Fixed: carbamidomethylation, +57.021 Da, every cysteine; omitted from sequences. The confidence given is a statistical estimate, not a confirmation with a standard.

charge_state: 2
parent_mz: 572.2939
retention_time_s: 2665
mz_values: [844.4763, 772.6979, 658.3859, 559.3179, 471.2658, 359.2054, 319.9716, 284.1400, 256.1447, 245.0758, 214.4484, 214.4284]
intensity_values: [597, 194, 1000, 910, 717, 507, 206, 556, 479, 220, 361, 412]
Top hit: DSPWVK[+72.0211]PSR
Assignment confidence: high
Other contenders: nothing close
Mods: lactylation on K6
Chemical formula: C51H78N14O16
Theoretical neutral mass: 1142.5720 Da
Share of listed intensity explained: 77%
Bonds covered: 5 of 8
Species: Homo sapiens
Measured neutral mass: 1142.573 Da
Residues whose order the peaks leave open: D1-S2, P7-R9
Annotated peaks: 256.14 internal PW-CO; 284.14 internal PW; 359.21 y3; 471.27 y7++; 559.32 y4; 658.39 y5; 844.48 y6

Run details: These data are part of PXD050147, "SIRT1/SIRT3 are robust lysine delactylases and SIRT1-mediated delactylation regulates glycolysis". In terms of species, the sample is from Homo sapiens. Conditions of this sample: strain: HepG2; material: cells; health: hepatoblastoma; genotype: wild type; extract: lysine lactylation peptide enrichment (pan anti-Kla). Digest: trypsin. MS/MS on Q Exactive HF, fragmentation by HCD.